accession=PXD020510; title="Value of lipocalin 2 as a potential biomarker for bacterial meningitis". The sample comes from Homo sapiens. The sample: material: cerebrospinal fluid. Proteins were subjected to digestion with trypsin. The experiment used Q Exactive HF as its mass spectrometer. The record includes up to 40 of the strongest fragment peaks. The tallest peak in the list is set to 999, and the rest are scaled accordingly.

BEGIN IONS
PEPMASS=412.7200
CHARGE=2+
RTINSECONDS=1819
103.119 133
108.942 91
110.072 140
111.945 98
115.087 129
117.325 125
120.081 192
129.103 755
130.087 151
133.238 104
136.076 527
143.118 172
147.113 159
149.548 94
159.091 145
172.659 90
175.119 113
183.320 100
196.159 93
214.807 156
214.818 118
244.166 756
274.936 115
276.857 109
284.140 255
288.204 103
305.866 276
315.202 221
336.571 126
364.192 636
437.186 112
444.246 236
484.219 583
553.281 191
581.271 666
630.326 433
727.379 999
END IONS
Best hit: PPWEAPK
How sure: very high
Other candidates: none
Theoretical neutral mass: 823.4228 Da | Share of listed intensity explained: 65% | Bond coverage: 6 of 6 | Protein: Coagulation factor XII (F12, P00748) | Position in protein: 21-27 | Protein's organism: Homo sapiens | Precursor neutral mass: 823.425 Da | Residues the ladder does not order: none
Fragment assignments: y1-H2O = 129.103; y1-NH3 = 130.087; y1 = 147.113; imm. W = 159.091; y2 = 244.166; internal PW = 284.140; y3 = 315.202; y6++ = 364.192; y4 = 444.246; internal PWEA = 484.219; a5 = 553.281; b5 = 581.271; y5 = 630.326; y6 = 727.379